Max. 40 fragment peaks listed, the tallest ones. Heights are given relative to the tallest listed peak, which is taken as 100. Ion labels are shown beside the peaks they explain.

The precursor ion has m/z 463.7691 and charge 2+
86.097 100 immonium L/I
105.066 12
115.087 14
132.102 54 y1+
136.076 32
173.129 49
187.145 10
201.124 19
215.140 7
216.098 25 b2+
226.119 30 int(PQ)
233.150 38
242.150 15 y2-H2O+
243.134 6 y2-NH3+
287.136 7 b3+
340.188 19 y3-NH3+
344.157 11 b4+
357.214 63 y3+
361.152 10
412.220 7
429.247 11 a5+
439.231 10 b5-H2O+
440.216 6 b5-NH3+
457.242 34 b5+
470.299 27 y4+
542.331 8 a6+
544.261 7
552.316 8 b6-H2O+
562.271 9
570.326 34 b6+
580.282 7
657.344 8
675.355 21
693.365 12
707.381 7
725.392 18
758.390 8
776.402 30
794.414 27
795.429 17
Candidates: {"SQAGIIPQL": "confident, 99%"}
Molecular formula: C41H71N11O13 | Monoisotopic mass: 925.5233 Da | Mass error: +0.4 ppm | Explained intensity: 56% | Bond coverage: 6 of 8 | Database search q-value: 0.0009 | Taxon: Homo sapiens

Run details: The sample was obtained from Homo sapiens. Sample details: run type: fraction series; strain: SK-N-MC expressing HLA-A*02:01; material: cells; health: Ewing sarcoma; treatment: untreated; extract: HLA class I peptides (bb7.2 immunoprecipitation); fraction: 4. Note that the peptides were measured with no protease digestion. Tandem mass spectra were obtained on Orbitrap Fusion.